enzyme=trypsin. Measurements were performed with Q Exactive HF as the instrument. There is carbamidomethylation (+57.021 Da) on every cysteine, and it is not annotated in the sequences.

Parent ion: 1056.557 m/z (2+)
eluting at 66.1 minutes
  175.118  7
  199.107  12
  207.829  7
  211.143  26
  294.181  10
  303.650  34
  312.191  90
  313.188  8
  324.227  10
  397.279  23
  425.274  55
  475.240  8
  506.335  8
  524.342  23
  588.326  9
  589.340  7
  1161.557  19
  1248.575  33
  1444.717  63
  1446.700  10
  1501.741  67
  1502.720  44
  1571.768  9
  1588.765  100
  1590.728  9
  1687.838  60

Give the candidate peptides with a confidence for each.
* TPLIVSGPVSTETNQLYHR - 99%

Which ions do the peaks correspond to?
- 175.118: y1 +R
- 475.240: y3 +YH
- 588.326: y4 +L
- 1161.557: y9
- 1444.717: y12 +PVS
- 1501.741: y13 +G
- 1588.765: y14 +S
- 1687.838: y15 +V
- 199.107: b2 +TP
- 312.191: b3 +L
- 425.274: b4 +I
- 524.342: b5 +V
- 294.181: b3-18
- 506.335: b5-18
- 397.279: a4
- 211.143: int(PL)
- 324.227: int(PLI)

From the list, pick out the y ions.
y1, y3, y4, y9, y12, y13, y14 and y15.

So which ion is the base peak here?
The peak at m/z 1588.765 is assigned to y14, which represents the last 14 residues (SGPVSTETNQLYHR), charge 1+.

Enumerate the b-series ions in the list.
b2, b3, b4 and b5.

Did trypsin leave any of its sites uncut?
None were missed.